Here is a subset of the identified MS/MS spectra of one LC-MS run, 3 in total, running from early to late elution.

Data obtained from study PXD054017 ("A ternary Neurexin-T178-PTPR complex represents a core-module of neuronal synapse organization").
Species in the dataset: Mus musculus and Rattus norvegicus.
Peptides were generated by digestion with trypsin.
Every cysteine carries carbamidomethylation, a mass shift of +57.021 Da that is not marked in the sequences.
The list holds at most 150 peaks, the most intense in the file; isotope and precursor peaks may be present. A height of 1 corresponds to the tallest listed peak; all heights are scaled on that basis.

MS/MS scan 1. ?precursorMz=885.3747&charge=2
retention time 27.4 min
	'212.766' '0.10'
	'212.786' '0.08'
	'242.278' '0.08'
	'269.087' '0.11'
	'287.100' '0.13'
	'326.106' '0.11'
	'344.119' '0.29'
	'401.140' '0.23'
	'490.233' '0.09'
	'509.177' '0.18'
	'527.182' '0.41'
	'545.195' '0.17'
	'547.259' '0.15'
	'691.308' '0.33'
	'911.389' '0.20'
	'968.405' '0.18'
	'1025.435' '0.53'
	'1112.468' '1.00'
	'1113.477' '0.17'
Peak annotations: 490.233 (y6), 547.259 (y7), 691.308 (y9), 911.389 (y11), 968.405 (y12), 1025.435 (y13), 1112.468 (y14), 287.100 (b4), 344.119 (b5), 401.140 (b6), 545.195 (b8), 269.087 (b4-18), 326.106 (b5-18), 527.182 (b8-18), 1113.477 (y14 13C)
Proposed sequence: (fo)-GGSGGGGSISGGGYGSGGGSGGR, probable
Modifications: formylation on the N-terminus
Calculated mass: 1768.7361 Da
Protein match: Keratin, type II cytoskeletal 2 epidermal (KRT2, P35908)
Residues: 550-572
Organism: Homo sapiens

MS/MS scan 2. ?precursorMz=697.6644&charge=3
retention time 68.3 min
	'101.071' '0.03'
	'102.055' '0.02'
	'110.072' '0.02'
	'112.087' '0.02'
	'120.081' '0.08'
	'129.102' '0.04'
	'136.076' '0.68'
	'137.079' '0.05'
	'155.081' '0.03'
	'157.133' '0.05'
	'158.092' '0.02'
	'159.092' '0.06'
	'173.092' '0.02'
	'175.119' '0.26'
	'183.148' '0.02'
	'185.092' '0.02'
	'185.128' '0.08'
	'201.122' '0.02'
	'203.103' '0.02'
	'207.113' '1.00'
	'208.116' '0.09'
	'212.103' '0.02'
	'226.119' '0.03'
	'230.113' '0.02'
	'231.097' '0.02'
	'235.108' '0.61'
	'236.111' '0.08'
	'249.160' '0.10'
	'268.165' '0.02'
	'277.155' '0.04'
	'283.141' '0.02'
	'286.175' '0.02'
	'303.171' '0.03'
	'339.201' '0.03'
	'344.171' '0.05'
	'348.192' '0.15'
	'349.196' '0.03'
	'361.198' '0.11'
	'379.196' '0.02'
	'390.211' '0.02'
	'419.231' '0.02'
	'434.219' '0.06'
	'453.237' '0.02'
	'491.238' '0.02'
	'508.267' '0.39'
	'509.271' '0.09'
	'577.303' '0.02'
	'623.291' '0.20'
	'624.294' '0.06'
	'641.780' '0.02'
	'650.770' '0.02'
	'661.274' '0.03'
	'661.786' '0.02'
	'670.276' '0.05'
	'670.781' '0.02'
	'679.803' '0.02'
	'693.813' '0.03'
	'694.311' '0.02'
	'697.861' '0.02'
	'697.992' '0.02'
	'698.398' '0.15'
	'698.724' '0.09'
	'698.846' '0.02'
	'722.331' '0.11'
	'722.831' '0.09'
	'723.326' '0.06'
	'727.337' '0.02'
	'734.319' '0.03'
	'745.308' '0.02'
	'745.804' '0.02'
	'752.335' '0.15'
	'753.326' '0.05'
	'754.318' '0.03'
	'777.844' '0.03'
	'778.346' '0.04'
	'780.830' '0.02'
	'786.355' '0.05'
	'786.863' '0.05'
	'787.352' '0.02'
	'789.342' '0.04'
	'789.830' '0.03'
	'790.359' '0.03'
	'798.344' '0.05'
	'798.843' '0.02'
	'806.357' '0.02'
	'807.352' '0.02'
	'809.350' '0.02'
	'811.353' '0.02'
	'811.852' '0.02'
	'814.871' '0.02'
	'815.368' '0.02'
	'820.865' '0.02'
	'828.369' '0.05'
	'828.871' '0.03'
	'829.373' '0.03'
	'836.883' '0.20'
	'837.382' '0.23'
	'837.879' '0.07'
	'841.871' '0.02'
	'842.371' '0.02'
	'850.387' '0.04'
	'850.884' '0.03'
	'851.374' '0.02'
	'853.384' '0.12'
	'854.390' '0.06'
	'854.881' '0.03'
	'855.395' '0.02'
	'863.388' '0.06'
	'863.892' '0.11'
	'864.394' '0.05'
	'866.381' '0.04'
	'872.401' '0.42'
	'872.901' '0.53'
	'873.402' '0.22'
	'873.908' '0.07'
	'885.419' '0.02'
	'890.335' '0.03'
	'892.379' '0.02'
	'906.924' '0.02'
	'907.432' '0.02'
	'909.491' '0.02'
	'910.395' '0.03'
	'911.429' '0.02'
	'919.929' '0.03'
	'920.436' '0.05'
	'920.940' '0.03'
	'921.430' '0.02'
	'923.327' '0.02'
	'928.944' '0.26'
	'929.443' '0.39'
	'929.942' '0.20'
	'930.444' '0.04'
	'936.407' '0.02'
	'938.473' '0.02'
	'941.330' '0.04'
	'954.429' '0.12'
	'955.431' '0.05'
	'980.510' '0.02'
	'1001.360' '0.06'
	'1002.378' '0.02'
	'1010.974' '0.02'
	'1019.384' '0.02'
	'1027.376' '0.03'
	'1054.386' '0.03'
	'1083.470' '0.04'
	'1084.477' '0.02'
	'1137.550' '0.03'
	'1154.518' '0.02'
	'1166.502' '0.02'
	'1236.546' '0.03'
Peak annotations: 175.119 (y1), 361.198 (y2), 508.267 (y3), 623.291 (y4), 752.335 (y5), 853.384 (y6), 954.429 (y7), 693.813 (y11^2), 722.331 (y12^2), 786.355 (y13^2), 836.883 (y14^2), 872.401 (y15^2), 928.944 (y16^2), 235.108 (b2), 348.192 (b3), 419.231 (b4), 1137.550 (b11), 158.092 (y1-17), 344.171 (y2-17), 491.238 (y3-17), 734.319 (y5-18), 777.844 (y13-17^2), 828.369 (y14-17^2), 863.388 (y15-18^2), 863.892 (y15-17^2), 919.929 (y16-18^2), 920.436 (y16-17^2), 207.113 (a2), 155.081 (int. GP), 157.133 (int. IA-28), 173.092 (int. AT), 185.092 (int. TT-18), 185.128 (int. IA), 203.103 (int. TT), 212.103 (int. TQ-18), 230.113 (int. TQ), 231.097 (int. TE), 249.160 (int. YI-28), 268.165 (int. GPL), 277.155 (int. YI), 283.141 (int. QGP), 286.175 (int. IAT), 339.201 (int. GPLA), 101.071 (imm Q), 102.055 (imm E), 112.087 (imm R-17), 120.081 (imm F), 136.076 (imm Y), 159.092 (imm W), 137.079 (imm Y 13C), 208.116 (a2 13C), 236.111 (b2 13C), 349.196 (b3 13C), 509.271 (y3 13C), 624.294 (y4 13C), 694.311 (y11^2 13C), 722.831 (y12^2 13C), 723.326 (y12^2 13C2), 778.346 (y13-17^2 13C), 786.863 (y13^2 13C), 828.871 (y14-17^2 13C), 829.373 (y14-17^2 13C2), 837.382 (y14^2 13C), 837.879 (y14^2 13C2), 854.390 (y6 13C), 855.395 (y6 13C2), 864.394 (y15-17^2 13C), 872.901 (y15^2 13C), 873.402 (y15^2 13C2), 873.908 (y15^2 13C3), 920.940 (y16-17^2 13C), 929.443 (y16^2 13C), 929.942 (y16^2 13C2), 930.444 (y16^2 13C3), 955.431 (y7 13C)
Proposed sequence: AYIATQGPLAETTEDFWR and a sodium ion in place of a proton (+21.982 Da), position not fixed by the fragments, probable

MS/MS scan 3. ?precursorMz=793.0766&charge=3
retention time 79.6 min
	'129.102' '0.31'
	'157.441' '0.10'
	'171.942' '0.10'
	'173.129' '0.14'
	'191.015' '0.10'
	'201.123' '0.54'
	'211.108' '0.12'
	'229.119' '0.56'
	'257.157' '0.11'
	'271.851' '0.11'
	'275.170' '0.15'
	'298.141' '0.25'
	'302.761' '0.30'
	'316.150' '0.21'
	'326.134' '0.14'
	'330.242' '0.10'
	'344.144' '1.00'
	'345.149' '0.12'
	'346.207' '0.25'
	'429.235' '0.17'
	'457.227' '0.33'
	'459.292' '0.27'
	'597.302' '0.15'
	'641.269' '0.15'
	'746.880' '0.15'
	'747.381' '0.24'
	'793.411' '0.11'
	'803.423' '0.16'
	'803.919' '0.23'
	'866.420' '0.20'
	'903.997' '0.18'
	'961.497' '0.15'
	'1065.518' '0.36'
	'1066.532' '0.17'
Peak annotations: 275.170 (y2), 346.207 (y3), 459.292 (y4), 866.420 (y7), 1065.518 (y9), 597.302 (y10^2), 746.880 (y13^2), 803.423 (y14^2), 229.119 (b2), 344.144 (b3), 457.227 (b4), 129.102 (y1-18), 211.108 (b2-18), 326.134 (b3-18), 641.269 (b6-18), 201.123 (a2), 316.150 (a3), 429.235 (a4), 345.149 (b3 13C), 747.381 (y13^2 13C), 803.919 (y14^2 13C)
Proposed sequence: (fo)-SLDLDSIIAEVKAQYEDIAQK, probable
Modifications: formylation on the N-terminus
Calculated mass: 2376.2060 Da
Protein match: Keratin, type II cytoskeletal 1 (KRT1, P04264)
Residues: 344-364
Organism: Homo sapiens